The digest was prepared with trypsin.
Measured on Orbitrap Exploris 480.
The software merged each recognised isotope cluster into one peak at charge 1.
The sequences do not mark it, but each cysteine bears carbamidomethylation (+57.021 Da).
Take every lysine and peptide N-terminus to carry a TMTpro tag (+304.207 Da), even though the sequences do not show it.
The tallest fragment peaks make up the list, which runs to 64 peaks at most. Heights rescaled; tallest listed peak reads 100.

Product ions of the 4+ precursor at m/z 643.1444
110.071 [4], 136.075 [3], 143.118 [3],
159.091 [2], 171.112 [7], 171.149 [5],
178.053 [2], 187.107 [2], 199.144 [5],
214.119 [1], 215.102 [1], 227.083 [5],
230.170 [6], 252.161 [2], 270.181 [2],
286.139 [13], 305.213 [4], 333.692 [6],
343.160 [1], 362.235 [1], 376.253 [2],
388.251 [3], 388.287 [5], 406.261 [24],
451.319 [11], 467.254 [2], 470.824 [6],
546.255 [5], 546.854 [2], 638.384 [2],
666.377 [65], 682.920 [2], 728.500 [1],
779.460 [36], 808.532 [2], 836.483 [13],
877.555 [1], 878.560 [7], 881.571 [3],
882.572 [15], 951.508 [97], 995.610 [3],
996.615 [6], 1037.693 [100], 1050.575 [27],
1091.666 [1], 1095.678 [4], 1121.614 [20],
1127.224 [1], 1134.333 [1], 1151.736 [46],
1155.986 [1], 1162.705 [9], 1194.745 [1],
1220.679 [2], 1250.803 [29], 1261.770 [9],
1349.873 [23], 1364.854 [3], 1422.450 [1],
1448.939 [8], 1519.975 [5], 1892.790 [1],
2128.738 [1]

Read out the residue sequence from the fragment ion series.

Precursor (4+) at m/z 643.1444: neutral mass 2568.548 Da.

From the C-terminus, the y series, with water plus one proton (19.018) as its origin:
y1 451.319: +432.301 = K(+304.21)
y? 1037.693: +586.374 = residues not identified by this step
y? 1151.736: +114.043 = N
y? 1250.803: +99.067 = V
y? 1349.873: +99.070 = V
y? 1448.939: +99.066 = V
y? 1519.975: +71.036 = A
Subtract the last y ion from the whole peptide (MH+): 1049.58 = residues not identified by this step

b ladder, read from the N-terminal end, beginning with a proton (1.007):
b1 406.261: +405.254 = T with the terminal +304.21
b3 666.377: +260.116 = tentatively L/I + M(+15.99), or P + Y, order unknown
b4 779.460: +113.083 = L/I
b5 836.483: +57.023 = G
b6 951.508: +115.025 = D
b7 1050.575: +99.067 = V
b8 1121.614: +71.039 = A
b9 1220.679: +99.065 = V

Sequence with mass gaps: T{260.116}LGDVAVVVN{586.374}K. L = Leu or Ile.

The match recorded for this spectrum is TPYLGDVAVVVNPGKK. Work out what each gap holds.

PY accounts for the 260.116 gap (calc. 260.116).
PGK[TMTpro] accounts for the 586.374 gap (calc. 586.376).
Whole peptide: calculated 2568.546 Da, measured 2568.548.

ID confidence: secure
Assignments: [(451.319, "y1"), (470.824, "y3(2+)"), (1037.693, "y4"), (1151.736, "y5"), (1250.803, "y6"), (1349.873, "y7"), (1448.939, "y8"), (1519.975, "y9"), (406.261, "b1"), (666.377, "b3"), (779.460, "b4"), (836.483, "b5"), (951.508, "b6"), (1050.575, "b7"), (1121.614, "b8"), (1220.679, "b9"), (638.384, "a3"), (143.118, "int. LG-CO"), (171.112, "int. LG"), (171.149, "int. VV-CO"), (187.107, "int. DV-CO"), (199.144, "int. VV"), (214.119, "int. VN"), (215.102, "int. DV"), (270.181, "int. VAV"), (286.139, "int. LGD"), (343.160, "int. GDVA"), (546.255, "int. PYLGD"), (136.075, "Imm-Y"), (305.213, "whole tag")]